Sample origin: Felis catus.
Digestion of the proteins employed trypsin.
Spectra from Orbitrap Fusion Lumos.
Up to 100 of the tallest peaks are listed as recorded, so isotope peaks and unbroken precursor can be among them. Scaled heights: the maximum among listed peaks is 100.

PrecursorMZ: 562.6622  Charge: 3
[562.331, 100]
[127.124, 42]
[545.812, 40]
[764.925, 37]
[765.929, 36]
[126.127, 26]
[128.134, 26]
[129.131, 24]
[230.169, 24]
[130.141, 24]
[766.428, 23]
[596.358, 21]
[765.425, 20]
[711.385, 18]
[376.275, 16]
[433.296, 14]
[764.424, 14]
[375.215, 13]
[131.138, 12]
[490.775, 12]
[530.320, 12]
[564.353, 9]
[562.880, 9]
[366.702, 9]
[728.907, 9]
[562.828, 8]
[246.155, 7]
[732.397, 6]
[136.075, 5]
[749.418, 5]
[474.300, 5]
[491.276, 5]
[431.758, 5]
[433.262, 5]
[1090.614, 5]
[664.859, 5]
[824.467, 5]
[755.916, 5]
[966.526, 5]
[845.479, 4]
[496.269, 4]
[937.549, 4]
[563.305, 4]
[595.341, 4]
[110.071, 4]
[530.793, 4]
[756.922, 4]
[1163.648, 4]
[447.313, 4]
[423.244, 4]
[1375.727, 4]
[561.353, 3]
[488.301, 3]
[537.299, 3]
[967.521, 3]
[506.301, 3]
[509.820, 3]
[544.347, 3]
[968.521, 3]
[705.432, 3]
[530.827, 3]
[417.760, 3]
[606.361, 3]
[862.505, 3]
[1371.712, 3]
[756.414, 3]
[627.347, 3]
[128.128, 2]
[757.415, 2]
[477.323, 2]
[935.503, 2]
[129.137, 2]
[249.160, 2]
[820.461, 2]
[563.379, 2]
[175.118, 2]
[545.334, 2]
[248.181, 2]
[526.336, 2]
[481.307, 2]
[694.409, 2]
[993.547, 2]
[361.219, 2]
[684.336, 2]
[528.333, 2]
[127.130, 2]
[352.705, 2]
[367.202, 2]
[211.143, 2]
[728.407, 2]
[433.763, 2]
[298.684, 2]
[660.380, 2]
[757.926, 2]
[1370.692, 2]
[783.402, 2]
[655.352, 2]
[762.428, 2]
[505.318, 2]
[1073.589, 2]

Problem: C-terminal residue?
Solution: K, lysine.

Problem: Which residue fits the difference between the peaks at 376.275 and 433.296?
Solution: The match is glycine (G): gap 57.021, residue mass 57.021.

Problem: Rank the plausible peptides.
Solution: [+229.1629]-HRPELIDYGK[+229.1629], 99%

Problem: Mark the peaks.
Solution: 127.12 [reporter ion]; 545.81 [b7++]; 126.13 [reporter ion]; 128.13 [reporter ion]; 129.13 [reporter ion]; 230.17 [tag ion]; 130.14 [reporter ion]; 596.36 [y3+]; 711.39 [y4+]; 376.28 [y1+]; 433.30 [y2+]; 375.22 [b4++]; 131.14 [reporter ion]; 366.70 [b4-NH3++]; 732.40 [b4-NH3+]; 136.08 [Imm-Y]; 749.42 [b4+]; 431.76 [b5++]; 1090.61 [b7+]; 824.47 [y5+]; 845.48 [b5-NH3+]; 937.55 [y6+]; 110.07 [Imm-H]; 1163.65 [y8+]; 423.24 [b5-NH3++]; 488.30 [b6++]; 537.30 [b7-NH3++]; 506.30 [b2-NH3+]; 862.51 [b5+]; 627.35 [b8++]; 128.13 [reporter ion]; 129.14 [reporter ion]; 127.13 [reporter ion]; 367.20 [b4-NH3++ M+1]; 298.68 [y3++]; 660.38 [y9++]; 505.32 [b2-H2O+]; 1073.59 [b7-NH3+]

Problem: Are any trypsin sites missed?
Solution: Missed sites: 0.

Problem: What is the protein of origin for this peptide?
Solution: Actinin alpha 1 (ACTN1, A0ABI8ADT8), residues 186 to 195.

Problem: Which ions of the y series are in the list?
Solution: y1, y2, y3, y4, y5, y6, y8 and y9.